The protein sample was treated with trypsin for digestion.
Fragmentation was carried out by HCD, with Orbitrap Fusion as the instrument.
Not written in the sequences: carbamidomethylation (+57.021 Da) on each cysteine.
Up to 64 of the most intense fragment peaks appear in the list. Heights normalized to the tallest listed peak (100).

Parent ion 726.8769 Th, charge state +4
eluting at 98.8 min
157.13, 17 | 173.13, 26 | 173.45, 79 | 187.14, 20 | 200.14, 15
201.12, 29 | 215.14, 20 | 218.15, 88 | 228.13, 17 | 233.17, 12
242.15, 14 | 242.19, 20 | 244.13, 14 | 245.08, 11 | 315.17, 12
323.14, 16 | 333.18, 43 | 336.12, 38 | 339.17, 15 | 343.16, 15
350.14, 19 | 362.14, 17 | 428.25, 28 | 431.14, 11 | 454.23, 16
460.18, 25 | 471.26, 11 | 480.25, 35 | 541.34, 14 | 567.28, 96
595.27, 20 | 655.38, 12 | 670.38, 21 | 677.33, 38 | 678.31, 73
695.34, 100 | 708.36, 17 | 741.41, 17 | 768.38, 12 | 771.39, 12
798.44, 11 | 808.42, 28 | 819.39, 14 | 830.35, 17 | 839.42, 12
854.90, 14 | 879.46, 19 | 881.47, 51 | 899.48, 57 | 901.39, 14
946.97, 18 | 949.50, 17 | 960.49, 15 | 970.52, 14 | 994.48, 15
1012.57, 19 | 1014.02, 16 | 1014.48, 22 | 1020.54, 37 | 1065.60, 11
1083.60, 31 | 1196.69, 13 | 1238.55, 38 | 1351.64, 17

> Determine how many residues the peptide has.
Residue count: 27.

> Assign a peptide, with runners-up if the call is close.
1. IKADIEAGTLALNDKIDEDAIQSFDAK (confidence 99%)

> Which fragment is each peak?
695.34  y6
567.28  y5
218.15  y2
678.31  y6-NH3
899.48  b9
881.47  b9-H2O
333.18  y3
677.33  y6-H2O
1238.55  y11
480.25  y4
1083.60  b11
201.12  y2-NH3
428.25  b4
808.42  y7
670.38  b6
187.14  internal TL-CO
215.14  internal TL
242.19  b2
350.14  internal SFD
1012.57  b10
879.46  y8
946.97  y17(2+)
741.41  b7
1351.64  y12
228.13  internal LN
200.14  y2-H2O
343.16  internal LND
994.48  y9
339.17  y6-H2O(2+)
242.15  internal IQ
541.34  b5
854.90  y15(2+)
244.13  internal DK
1196.69  b12
315.17  y3-H2O
471.26  internal LNDK
431.14  internal DEDA
798.44  b8
245.08  internal DE
1065.60  b11-H2O
Probably mixed in: DGYVALQLGFDEK, 2+, precursor 727.86. Ions: b3 336.12, y5 595.27, y6 708.36, y8 949.50, y9 1020.54